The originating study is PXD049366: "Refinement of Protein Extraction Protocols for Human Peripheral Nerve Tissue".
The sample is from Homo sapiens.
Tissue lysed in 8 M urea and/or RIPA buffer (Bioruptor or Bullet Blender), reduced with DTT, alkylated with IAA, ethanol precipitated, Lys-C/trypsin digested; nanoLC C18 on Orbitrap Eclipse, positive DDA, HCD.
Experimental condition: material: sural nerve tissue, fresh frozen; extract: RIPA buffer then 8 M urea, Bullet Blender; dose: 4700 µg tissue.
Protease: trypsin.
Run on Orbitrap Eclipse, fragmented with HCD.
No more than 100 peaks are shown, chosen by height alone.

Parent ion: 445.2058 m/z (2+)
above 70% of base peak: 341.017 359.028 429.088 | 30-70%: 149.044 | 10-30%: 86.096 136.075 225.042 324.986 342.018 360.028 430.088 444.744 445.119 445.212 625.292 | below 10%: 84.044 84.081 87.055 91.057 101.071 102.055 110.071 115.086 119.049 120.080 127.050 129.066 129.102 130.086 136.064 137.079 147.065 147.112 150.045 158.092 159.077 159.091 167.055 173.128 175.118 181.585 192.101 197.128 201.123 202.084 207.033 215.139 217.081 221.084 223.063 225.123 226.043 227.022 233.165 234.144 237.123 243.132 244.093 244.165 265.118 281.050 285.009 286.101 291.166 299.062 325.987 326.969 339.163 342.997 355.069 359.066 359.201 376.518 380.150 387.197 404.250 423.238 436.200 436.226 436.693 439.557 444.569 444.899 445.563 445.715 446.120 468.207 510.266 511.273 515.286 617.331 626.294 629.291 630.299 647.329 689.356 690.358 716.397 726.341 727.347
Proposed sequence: YTDSTFR - 55%
Observed mass: 888.397 Da
Ions assigned: 120.080 imm F, 136.075 imm Y, 137.079 imm Y 13C, 158.092 y_1-NH3, 175.118 y_1, 237.123 a_2, 265.118 b_2, 423.238 y_3, 436.200 prec-H2O^2+, 436.693 prec-NH3^2+, 510.266 y_4, 511.273 y_4 13C, 625.292 y_5, 626.294 y_5 13C, 726.341 y_6, 727.347 y_6 13C